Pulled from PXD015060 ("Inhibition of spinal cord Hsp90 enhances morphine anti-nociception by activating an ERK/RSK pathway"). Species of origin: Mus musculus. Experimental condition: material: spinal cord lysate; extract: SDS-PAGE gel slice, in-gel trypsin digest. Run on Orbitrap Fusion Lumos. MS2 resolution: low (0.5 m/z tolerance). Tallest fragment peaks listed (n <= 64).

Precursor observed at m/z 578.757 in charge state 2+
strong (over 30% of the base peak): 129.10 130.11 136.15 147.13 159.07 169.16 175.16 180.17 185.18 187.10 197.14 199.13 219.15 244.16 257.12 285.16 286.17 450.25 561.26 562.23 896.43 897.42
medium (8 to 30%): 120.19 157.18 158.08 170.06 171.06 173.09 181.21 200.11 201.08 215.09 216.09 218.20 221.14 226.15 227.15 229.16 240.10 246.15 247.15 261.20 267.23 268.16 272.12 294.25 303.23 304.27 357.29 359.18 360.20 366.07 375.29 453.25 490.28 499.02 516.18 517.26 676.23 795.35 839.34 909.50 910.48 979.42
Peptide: IM(+15.99)GYDWAER
Conf.: near certain
Alternatives: none found
Mods: oxidation on M2; Theoretical neutral mass: 1155.5019 Da; Share of listed intensity explained: 31%; Bond coverage: 7 of 8; Protein match: Probable arginine--tRNA ligase, mitochondrial (Rars2, Q3U186); Order taken from the database: I1-M2
Marked peaks: Imm-Y (136.15), y1-H2O (157.18), y1-NH3 (158.08), Imm-W (159.07), y1 (175.16), b2 (261.20), y2 (304.27), y3-H2O (357.29), y3 (375.29), y4 (561.26), y4 13C (562.23), y5 (676.23), y6 (839.34), y7 (896.43), y7 13C (897.42)